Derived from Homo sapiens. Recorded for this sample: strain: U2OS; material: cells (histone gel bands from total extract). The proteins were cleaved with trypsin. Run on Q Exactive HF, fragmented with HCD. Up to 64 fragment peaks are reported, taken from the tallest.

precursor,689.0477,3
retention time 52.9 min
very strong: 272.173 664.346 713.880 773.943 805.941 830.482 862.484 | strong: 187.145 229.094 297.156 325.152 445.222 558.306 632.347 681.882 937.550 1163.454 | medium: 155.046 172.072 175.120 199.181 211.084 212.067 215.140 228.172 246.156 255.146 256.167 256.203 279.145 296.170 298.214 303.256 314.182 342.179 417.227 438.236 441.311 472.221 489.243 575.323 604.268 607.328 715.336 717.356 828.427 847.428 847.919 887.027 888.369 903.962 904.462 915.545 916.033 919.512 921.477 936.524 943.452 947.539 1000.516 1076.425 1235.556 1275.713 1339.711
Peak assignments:
* 155.05 = b2-NH3
* 172.07 = b2
* 175.12 = y1
* 211.08 = b3-H2O
* 212.07 = b3-NH3
* 229.09 = b3
* 255.15 = y2-NH3
* 272.17 = y2
* 298.21 = internal IK[Propionyl]
* 314.18 = a4
* 325.15 = b4-NH3
* 342.18 = b4
* 438.24 = b5-NH3
* 575.32 = y10-CH4SO 2+
* 607.33 = y10 2+
* 632.35 = y11-CH4SO 2+
* 664.35 = y11 2+
* 681.88 = y12-CH4SO 2+
* 713.88 = y12 2+
* 773.94 = y13-CH4SO 2+
* 805.94 = y13 2+
* 830.48 = y14-CH4SO 2+
* 862.48 = y14 2+
* 936.52 = y8-CH4SO
* 947.54 = y16 2+
* 1000.52 = y8
Interpretation: GNGLIK[Propionyl]VNGRPLEM[Oxidation]IEPR
Certainty: 90%
Modifications: propionylation on K6 and oxidation on M14; Formula: C89H153N27O27S; Error: +3.0 ppm; Bond coverage: 10 of 17; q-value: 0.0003; Source protein: Small ribosomal subunit protein uS9 (RPS16, P62249); Taxon: Homo sapiens